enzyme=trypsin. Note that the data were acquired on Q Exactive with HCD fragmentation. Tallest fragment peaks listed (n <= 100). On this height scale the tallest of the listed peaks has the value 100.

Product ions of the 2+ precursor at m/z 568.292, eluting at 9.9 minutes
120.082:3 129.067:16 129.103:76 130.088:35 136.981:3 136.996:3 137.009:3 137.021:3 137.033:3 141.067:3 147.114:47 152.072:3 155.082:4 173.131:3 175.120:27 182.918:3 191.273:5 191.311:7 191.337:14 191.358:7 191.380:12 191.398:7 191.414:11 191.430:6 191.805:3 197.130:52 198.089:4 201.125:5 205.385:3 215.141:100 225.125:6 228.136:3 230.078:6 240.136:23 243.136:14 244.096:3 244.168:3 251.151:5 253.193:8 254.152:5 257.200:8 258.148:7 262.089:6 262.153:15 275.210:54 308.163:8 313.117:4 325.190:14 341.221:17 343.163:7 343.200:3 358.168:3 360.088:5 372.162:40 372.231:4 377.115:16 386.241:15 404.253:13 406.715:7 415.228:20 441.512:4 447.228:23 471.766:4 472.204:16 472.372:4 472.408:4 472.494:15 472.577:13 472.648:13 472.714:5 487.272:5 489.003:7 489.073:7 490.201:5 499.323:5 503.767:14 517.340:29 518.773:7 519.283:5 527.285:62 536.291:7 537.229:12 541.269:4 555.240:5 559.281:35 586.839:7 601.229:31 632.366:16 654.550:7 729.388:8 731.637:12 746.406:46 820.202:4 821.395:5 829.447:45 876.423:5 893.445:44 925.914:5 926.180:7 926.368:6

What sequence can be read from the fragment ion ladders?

Precursor m/z 568.292 at 2+ works out to 1134.569 Da neutral mass.

y series | from C-terminus | start H2O + H+ (19.018):
y1 147.114: +128.096 = K
y2 275.210: +128.096 = K
y3 404.253: +129.043 = E
y4 517.340: +113.087 = L/I
y5 632.366: +115.026 = D
y6 746.406: +114.040 = N
y7 893.445: +147.039 = M(+15.99)
Subtract the last y ion from the whole peptide (MH+): 242.13 = a gap consistent with E + L/I, or K + N

From these steps alone: [242.13 Da]M[Oxidation]NDLEKK. Mass does not tell L from I, so L stands for either.

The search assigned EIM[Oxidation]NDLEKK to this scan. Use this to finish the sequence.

The gap of 242.13 is EI, calculated 242.127.
Total: 1134.559 Da calculated, 1134.569 Da from the precursor.

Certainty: 0.99
What each peak is: 147.11: y1; 275.21: y2; 404.25: y3; 517.34: y4; 632.37: y5; 746.41: y6; 893.45: y7; 447.23: y7^2; 503.77: y8^2; 243.14: b2; 129.10: y1-18; 130.09: y1-17; 257.20: y2-18; 386.24: y3-18; 499.32: y4-18; 729.39: y6-17; 829.45: y7-64; 876.42: y7-17; 415.23: y7-64^2; 225.13: b2-18; 372.16: b3-18; 601.23: b5-18; 215.14: a2; 536.29: prec-64^2; 559.28: prec-18^2; 230.08: int ND; 240.14: int EK-18; 258.15: int EK; 262.09: int M[Oxidation]N; 343.16: int NDL; 377.12: int M[Oxidation]ND; 472.20: int NDLE; 490.20: int IM[Oxidation]ND